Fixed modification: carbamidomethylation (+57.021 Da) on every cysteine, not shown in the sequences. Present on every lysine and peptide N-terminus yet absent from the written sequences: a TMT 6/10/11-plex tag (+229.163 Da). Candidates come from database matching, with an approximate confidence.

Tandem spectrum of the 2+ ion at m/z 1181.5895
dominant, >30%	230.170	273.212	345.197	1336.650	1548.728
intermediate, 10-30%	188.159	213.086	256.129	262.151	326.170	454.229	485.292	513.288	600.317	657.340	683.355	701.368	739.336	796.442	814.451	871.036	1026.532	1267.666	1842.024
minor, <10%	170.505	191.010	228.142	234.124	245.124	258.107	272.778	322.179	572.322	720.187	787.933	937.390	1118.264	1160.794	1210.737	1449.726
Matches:
1) DPASTLPDIQVQENFSESR: 99%
Molecular formula: C98[13C]4H161N26[15N]O37 | Calculated mass: 2361.1651 Da | Explained intensity: 71% | Protein match: Protein AMBP (Ambp, Q07456) | Location: 20-38 | Species: Mus musculus | Cleavage: one end was not made by the enzyme
Fragment matches: 213.086 -> int. PD | 230.170 -> intact tag | 245.124 -> y2-17 | 256.129 -> int. PAS | 258.107 -> int. QE | 262.151 -> y2 | 326.170 -> int. LPD | 345.197 -> b1 | 454.229 -> int. PDIQ | 485.292 -> a3 | 513.288 -> b3 | 572.322 -> a4 | 600.317 -> b4 | 683.355 -> b5-18 | 701.368 -> b5 | 739.336 -> y6 | 796.442 -> b6-18 | 814.451 -> b6 | 1026.532 -> b8 | 1267.666 -> b10 | 1336.650 -> y11 | 1548.728 -> y13

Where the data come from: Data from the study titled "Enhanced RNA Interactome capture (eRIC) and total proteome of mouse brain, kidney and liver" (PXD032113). Organism of origin: Mus musculus. Conditions of this sample: strain: C57BL/6J; genotype: wild type. The protein sample was treated with trypsin for digestion. Source instrument: Orbitrap Fusion Lumos.